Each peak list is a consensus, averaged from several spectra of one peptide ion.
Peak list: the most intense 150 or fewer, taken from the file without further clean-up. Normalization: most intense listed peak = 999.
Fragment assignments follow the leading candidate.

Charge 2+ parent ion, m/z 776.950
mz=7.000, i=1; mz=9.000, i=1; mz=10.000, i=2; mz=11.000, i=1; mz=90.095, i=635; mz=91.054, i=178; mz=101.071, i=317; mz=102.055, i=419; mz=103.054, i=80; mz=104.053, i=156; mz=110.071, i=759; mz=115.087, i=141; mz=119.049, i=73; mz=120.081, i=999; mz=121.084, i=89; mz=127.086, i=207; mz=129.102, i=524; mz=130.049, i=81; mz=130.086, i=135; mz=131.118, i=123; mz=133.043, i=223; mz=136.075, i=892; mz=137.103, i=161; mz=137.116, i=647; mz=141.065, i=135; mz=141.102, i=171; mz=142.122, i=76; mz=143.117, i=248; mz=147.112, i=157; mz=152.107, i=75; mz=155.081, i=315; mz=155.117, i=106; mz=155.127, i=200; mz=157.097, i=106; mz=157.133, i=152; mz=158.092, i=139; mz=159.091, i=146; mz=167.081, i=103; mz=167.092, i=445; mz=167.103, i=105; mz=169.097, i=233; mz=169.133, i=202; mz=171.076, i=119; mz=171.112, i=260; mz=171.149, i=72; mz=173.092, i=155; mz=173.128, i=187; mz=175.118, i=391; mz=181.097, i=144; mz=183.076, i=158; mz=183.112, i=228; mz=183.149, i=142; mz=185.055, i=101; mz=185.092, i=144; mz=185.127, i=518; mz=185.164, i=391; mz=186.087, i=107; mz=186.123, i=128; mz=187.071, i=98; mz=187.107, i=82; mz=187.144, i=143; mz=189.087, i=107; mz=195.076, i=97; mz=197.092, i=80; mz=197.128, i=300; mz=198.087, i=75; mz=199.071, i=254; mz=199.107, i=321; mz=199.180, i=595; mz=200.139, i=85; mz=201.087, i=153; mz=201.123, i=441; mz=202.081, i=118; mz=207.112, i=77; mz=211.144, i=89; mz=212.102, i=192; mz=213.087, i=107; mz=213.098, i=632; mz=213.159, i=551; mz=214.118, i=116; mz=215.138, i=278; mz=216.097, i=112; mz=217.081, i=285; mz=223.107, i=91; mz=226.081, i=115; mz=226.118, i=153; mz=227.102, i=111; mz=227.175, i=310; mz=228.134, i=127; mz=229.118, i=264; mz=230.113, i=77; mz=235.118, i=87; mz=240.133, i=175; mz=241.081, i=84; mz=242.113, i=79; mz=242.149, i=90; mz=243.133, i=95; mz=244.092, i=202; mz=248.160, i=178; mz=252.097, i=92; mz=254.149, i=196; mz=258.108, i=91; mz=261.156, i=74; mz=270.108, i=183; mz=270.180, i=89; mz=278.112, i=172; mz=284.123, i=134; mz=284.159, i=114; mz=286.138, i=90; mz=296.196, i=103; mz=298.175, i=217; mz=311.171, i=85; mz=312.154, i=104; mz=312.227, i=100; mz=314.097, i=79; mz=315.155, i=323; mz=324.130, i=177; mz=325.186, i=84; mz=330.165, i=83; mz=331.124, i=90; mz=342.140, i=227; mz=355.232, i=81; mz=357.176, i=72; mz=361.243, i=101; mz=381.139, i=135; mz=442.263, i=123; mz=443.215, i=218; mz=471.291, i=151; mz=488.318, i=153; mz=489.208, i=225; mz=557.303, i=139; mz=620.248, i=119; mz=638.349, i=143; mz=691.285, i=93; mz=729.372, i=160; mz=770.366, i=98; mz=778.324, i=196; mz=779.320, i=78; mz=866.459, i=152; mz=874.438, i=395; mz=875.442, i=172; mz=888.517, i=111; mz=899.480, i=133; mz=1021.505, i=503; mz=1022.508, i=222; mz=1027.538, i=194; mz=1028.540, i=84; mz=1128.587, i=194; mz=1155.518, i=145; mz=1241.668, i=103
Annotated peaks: 102.06 [Imm-E], 185.13 [y1], 185.16 [a2], 213.16 [b2], 312.23 [b3], 355.23 [y3], 442.26 [y4], 729.37 [y7], 899.48 [y9], 1027.54 [y11], 1028.54 [y11+i], 1128.59 [y12], 1241.67 [y13]
Best match: VLVLTGAGISAESGIR(+10)
Est. probability: 0.90
Modified residues: a heavy SILAC label on R16 | From protein: NAD-dependent protein deacylase (cobB, P75960) | Position in protein: 43-58 | Stretches of unproven order: V1-L2, G6-A7, G8-I9, S10-E12, G14-I15

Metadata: The sample is from Escherichia coli. Tandem mass spectra were obtained by HCD.